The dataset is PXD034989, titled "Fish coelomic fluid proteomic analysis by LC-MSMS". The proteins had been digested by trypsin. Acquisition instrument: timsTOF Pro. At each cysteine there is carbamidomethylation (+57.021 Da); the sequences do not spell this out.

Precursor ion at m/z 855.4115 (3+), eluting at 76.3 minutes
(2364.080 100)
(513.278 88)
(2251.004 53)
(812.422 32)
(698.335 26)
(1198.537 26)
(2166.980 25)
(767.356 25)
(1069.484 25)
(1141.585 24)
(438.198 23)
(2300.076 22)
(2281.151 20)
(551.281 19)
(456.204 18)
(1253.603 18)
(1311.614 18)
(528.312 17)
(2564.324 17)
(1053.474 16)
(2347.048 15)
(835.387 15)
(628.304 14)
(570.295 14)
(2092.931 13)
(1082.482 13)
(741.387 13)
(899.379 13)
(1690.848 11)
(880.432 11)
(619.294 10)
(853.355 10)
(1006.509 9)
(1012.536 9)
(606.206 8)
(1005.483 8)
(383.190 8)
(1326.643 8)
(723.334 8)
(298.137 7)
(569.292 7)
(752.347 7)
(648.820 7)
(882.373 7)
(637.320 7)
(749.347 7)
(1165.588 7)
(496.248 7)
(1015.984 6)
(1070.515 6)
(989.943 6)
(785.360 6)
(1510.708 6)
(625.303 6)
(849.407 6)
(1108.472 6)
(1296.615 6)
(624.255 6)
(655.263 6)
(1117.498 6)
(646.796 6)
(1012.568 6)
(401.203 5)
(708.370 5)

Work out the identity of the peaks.
637.320 y5
752.347 y6
899.379 y7
1069.484 y9
1198.537 y10
1311.614 y11
1510.708 y13
989.943 y17²⁺
2092.931 y18
1082.482 y19²⁺
2251.004 y20
2364.080 y21
1253.603 b12
835.387 y7-CH4SO
1005.483 y9-CH4SO
1117.498 y20-NH3²⁺
2300.076 y21-CH4SO
2347.048 y21-NH3
569.292 b6-NH3
849.407 p-H2O³⁺

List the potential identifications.
#1 TVLSANAEHMAQIEGLM(ox)DDIDFK (prob. 90%)

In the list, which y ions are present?
y5, y6, y7, y9, y10, y11, y13, y17, y18, y19, y20 and y21.

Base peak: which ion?
mz=2364.080; ion=y21; description=the last 21 residues (LSANAEHMAQIEGLMDDIDFK), charge 1+

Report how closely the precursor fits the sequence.
The calculated m/z comes out at 855.4051, for an error of +7.5 ppm.